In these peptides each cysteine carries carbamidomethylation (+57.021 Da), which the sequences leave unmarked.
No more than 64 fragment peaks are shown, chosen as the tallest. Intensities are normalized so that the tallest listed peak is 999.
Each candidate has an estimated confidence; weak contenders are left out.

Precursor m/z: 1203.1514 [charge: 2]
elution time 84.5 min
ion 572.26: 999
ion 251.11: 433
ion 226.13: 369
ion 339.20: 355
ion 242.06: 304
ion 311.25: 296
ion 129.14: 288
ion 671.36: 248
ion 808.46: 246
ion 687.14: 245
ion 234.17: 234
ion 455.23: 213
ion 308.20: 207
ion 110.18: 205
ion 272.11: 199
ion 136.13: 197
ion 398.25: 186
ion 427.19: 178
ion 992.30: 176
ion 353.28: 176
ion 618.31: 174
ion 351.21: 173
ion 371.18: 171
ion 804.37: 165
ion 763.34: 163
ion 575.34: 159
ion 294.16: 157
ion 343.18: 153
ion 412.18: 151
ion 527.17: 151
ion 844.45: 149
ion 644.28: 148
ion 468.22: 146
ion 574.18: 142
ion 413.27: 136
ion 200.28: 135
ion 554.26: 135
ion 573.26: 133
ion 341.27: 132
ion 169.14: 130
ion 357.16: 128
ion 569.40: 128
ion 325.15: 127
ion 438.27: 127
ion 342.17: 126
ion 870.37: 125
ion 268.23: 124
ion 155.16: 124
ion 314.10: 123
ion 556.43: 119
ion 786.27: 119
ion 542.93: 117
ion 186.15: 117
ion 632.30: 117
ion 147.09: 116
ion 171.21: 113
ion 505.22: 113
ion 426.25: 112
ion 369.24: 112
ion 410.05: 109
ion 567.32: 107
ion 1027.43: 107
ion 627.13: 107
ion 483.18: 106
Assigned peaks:
147.09,y1 +K
234.17,y2 +S
572.26,y6
671.36,y7 +V
870.37,y9 +AQ
251.11,b2 +IH
308.20,b3 +G
455.23,b4 +F
618.31,b5 +Y
804.37,b7 +SV
554.26,y6-H2O
427.19,a4
110.18,H immonium
136.13,Y immonium
573.26,y6 M+1
Match: IHGFYSVSPASLIYAQVPGAISK (secure)
Molecular formula: C113H173N27O31 | Mass error: +3.8 ppm | Share of listed intensity explained: 32% | Backbone bonds with an ion: 10 of 22 | Measured neutral mass: 2404.288 Da | Residues the ladder does not order: I1-H2, S6-V7, S8-Y14, A15-Q16, P18-I21

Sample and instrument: The analysed material came from Salmonella phage SPN3US. The sample: material: cells; medium: M9CA medium with glucose. Enzyme used for proteolysis: trypsin. Note that the instrument was Orbitrap Fusion Lumos. Fragments were measured at unit resolution, so match them within 0.5 m/z.